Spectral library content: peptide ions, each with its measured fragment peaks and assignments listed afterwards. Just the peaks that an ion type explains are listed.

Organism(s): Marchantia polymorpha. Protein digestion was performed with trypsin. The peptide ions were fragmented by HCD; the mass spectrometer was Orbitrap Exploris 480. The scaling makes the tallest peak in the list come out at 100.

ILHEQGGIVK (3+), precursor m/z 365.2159
	129.1020:90 (y1-H2O)
	130.0860:67 (y1-NH3)
	143.1176:26 (int(GI-CO))
	147.1125:100 (y1)
	171.1124:8 (int(GI))
	199.1800:9 (a2)
	223.1549:32 (int(LH-CO))
	228.1340:17 (int(GGI))
	228.1702:8 (y2-H2O)
	239.1136:8 (int(HE-CO))
	246.1807:47 (y2)
	249.0978:71 (int(HE-H2O))
	251.1498:86 (int(LH))
	267.1082:19 (int(HE))
	311.1708:8 (b5 2+)
	362.1814:25 (int(LHE-H2O))
	380.1919:24 (int(LHE))
	416.2864:11 (y4)
	425.7236:20 (y8-NH3 2+)
	434.2369:86 (y8 2+)
	473.3077:23 (y5)
	482.2664:9 (y9-NH3 2+)
	490.7790:28 (y9 2+)
	508.2513:5 (int(LHEQ))
	584.3411:10 (y6-NH3)
	601.3655:17 (y6)
	707.3826:14 (a7)
	712.3959:13 (y7-H2O)
	713.3848:8 (y7-NH3)
	718.3513:13 (b7-NH3)
	730.4075:61 (y7)
	735.3765:38 (b7)
	867.4645:6 (y8)
Confidence in the match: 0.99

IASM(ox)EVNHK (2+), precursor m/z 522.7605
	129.1021:14 (y1-H2O)
	130.0863:12 (y1-NH3)
	147.1134:8 (y1)
	157.1332:100 (a2)
	159.0760:13 (int(AS))
	185.1282:76 (b2)
	252.1081:13 (int(NH))
	284.1712:36 (y2)
	364.1160:14 (int(SM(ox)E))
	381.1867:27 (y3-NH3)
	387.1830:19 (y6 2+)
	398.2126:30 (y3)
	398.7014:23 (y7-CH4SO 2+)
	421.6946:10 (y7-H2O 2+)
	430.6989:54 (y7 2+)
	434.2182:16 (y8-CH4SO 2+)
	466.2181:46 (y8 2+)
	480.2551:11 (y4-NH3)
	497.2827:17 (y4)
	608.3123:16 (y5-H2O)
	626.3235:46 (y5)
	709.3618:16 (y6-CH4SO)
	761.3487:9 (b7)
	773.3599:27 (y6)
	796.3935:63 (y7-CH4SO)
	860.3939:53 (y7)
	867.4283:51 (y8-CH4SO)
	913.4189:14 (y8-H2O)
	931.4225:57 (y8)
Confidence in the match: 0.99

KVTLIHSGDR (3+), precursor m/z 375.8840
	158.0923:4 (y1-NH3)
	173.1284:9 (int(VT-CO))
	175.1187:40 (y1)
	183.1122:9 (int(VT-H2O))
	187.1438:38 (int(TL-CO))
	201.1228:10 (int(VT))
	211.1445:5 (b2-NH3)
	215.1388:24 (int(TL))
	225.0981:5 (int(HS))
	228.1702:3 (b2)
	251.1499:7 (int(IH))
	273.1190:3 (y2-NH3)
	277.1269:24 (y5-H2O 2+)
	286.1322:60 (y5 2+)
	296.1965:28 (int(VTL-H2O))
	312.1923:5 (b3-NH3)
	314.2068:5 (int(VTL))
	328.2238:3 (int(TLI))
	330.1410:3 (y3-NH3)
	333.6694:7 (y6-H2O 2+)
	338.2128:3 (b6-NH3 2+)
	342.6741:20 (y6 2+)
	347.1668:16 (y3)
	364.2331:3 (int(LIH))
	369.8793:3 (parent-H2O 3+)
	370.2072:4 (parent-NH3 3+)
	390.2086:2 (y7-H2O 2+)
	397.1457:4 (int(HSGD))
	399.2155:11 (y7 2+)
	417.1720:8 (y4-NH3)
	425.2737:10 (b4-NH3)
	434.1985:100 (y4)
	440.7342:7 (y8-H2O 2+)
	442.3018:6 (b4)
	449.7400:24 (y8 2+)
	499.2740:10 (y9 2+)
	527.3905:5 (a5)
	538.3545:4 (b5-NH3)
	553.2480:10 (y5-H2O)
	554.2359:3 (y5-NH3)
	555.3843:4 (b5)
	571.2573:93 (y5)
	666.3290:4 (y6-H2O)
	684.3405:44 (y6)
	797.4249:17 (y7)
	898.4721:6 (y8)
Confidence in the match: 0.99

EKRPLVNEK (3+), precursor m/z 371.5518
	129.1020:100 (y1-H2O)
	130.0860:49 (y1-NH3)
	147.1124:53 (y1)
	183.1494:10 (int(PL-CO))
	198.6213:19 (b3-H2O 2+)
	211.1439:12 (int(PL))
	214.1186:13 (int(VN))
	240.1343:22 (b2-H2O)
	247.1473:14 (b4-H2O 2+)
	258.1448:34 (b2)
	276.1552:22 (y2)
	303.6895:21 (b5-H2O 2+)
	353.2238:14 (b6-H2O 2+)
	365.5475:46 (parent-H2O 3+)
	367.2448:9 (int(RPL))
	373.1705:19 (y3-NH3)
	390.1977:44 (y3)
	396.2348:25 (b3-H2O)
	428.2548:21 (y7 2+)
	489.2640:39 (y4)
	602.3468:13 (y5)
	606.3701:40 (b5-H2O)
	705.4378:15 (b6-H2O)
Confidence in the match: 0.99

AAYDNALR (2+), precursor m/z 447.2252
	136.0754:100 (imm(Y))
	143.0812:21 (b2)
	158.0920:3 (y1-NH3)
	175.1186:18 (y1)
	186.0874:1 (int(NA))
	207.1123:12 (int(AY-CO))
	230.0762:2 (int(DN))
	235.1070:3 (int(AY))
	251.1020:6 (int(YD-CO))
	271.1758:4 (y2-NH3)
	279.0969:7 (int(YD))
	288.2021:6 (y2)
	301.1135:4 (int(DNA))
	342.2126:2 (y3-NH3)
	359.2395:7 (y3)
	376.1897:2 (y6 2+)
	393.1399:3 (int(YDN))
	456.2555:5 (y4-NH3)
	464.1770:3 (int(AYDN))
	473.2818:45 (y4)
	570.3008:2 (y5-H2O)
	571.2817:6 (y5-NH3)
	588.3085:67 (y5)
	733.3569:2 (y6-H2O)
	734.3474:3 (y6-NH3)
	751.3713:62 (y6)
	822.4083:13 (y7)
Confidence in the match: 0.99

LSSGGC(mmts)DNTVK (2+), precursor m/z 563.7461
	129.1021:35 (y1-H2O)
	130.0861:19 (y1-NH3)
	147.1125:41 (y1)
	173.1281:100 (a2)
	183.1124:31 (b2-H2O)
	184.0712:11 (int(SGG-H2O))
	201.1232:52 (b2)
	202.0818:9 (int(SGG))
	246.1806:13 (y2)
	347.2267:9 (y3)
	454.6836:9 (y9-H2O 2+)
	461.2714:25 (y4)
	576.2982:20 (y5)
	725.2955:18 (y6)
	762.2490:8 (b8-H2O)
	782.3188:40 (y7)
	839.3378:69 (y8)
	908.3616:10 (y9-H2O)
	926.3677:87 (y9)
	995.3945:8 (y10-H2O)
	1013.4009:70 (y10)
Confidence in the match: 0.99